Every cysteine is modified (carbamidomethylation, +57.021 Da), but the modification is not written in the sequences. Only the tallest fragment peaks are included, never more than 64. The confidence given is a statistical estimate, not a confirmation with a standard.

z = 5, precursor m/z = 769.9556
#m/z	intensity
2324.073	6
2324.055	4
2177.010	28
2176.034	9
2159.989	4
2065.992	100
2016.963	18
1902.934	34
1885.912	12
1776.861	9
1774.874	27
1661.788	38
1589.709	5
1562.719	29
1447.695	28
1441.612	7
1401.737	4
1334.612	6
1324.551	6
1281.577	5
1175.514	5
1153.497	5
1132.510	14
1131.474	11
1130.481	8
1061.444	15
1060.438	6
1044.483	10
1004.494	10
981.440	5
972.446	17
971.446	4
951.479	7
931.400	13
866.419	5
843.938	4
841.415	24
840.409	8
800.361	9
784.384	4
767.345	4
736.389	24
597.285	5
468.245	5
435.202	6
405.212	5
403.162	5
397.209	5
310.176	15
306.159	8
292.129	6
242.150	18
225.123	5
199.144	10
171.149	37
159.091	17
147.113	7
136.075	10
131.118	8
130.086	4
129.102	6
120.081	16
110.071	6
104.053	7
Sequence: VVWESLHNVDGDGNFCDSEFHLRPPSDPETVYK [0.90]
Chemical formula: C170H245N45O56S; Calculated monoisotopic mass: 3844.7428 Da; Precursor mass error: -0.3 ppm; Bond coverage: 9 of 32; Stretches of unproven order: W3-N14, S18-H21, L22-D27, P28-V31
Fragment annotation:
110.071	imm(H)
120.081	imm(F)
129.102	y1-H2O
130.086	y1-NH3
136.075	imm(Y)
147.113	y1
159.091	imm(W)
171.149	a2
199.144	b2
310.176	y2
403.162	int WES
736.389	y6
951.479	y16²⁺
1334.612	b12-NH3
1401.737	y12
2016.963	y17
2159.989	y18-NH3
2177.010	y18
2324.073	y19

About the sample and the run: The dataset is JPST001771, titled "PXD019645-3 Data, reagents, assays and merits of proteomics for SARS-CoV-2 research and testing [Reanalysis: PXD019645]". Conditions of this sample: material: cells. The protease used was trypsin. These spectra were measured on Orbitrap Fusion Lumos.